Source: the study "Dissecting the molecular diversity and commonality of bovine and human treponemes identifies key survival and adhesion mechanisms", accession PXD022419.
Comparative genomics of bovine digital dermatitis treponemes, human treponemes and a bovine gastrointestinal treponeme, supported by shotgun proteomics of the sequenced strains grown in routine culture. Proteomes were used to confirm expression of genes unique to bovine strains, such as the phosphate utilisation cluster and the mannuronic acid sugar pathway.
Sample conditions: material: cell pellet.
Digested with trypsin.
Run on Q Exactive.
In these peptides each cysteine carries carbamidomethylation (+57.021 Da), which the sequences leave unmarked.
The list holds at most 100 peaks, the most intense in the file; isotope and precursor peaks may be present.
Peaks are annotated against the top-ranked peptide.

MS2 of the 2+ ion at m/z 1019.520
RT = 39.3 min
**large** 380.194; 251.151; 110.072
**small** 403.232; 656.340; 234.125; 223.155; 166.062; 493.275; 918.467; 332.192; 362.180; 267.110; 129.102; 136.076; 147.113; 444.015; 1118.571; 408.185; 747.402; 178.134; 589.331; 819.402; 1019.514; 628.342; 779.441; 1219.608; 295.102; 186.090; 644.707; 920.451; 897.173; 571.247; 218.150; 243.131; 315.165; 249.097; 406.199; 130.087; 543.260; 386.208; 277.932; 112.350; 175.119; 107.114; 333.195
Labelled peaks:
mz,ion
147.113,y1+ +K
218.150,y2+ +A
332.192,y3+ +N
403.232,y4+ +A
589.331,y6+ +SV
747.402,y8+ +GT
918.467,y10+ +GN
1118.571,y12+ +TV
1219.608,y13+ +T
251.151,b2+ +LH
380.194,b3+ +E
493.275,b4+ +L
656.340,b5+ +Y
819.402,b6+ +Y
920.451,b7+ +T
129.102,y1-H2O+
130.087,y1-NH3+
315.165,y3-NH3+
386.208,y4-NH3+
362.180,b3-H2O+
223.155,a2+
628.342,a5+
1019.514,prec++
249.097,internal HE-H2O
267.110,internal HE
406.199,internal ELY
110.072,immonium H
136.076,immonium Y
333.195,y3+ iso1
Candidate peptides:
#1 LHELYYTTVGNGTSVANAK (confident)
Elemental formula: C90H140N24O30 | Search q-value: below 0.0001 | Protein match: Glycine/betaine/sarcosine/D-proline reductase family selenoprotein B (HMPREF9195_00486, A0AA87TFR0) | Residues the ladder does not order: L1-H2, T8-V9, G10-N11, G12-T13, S14-V15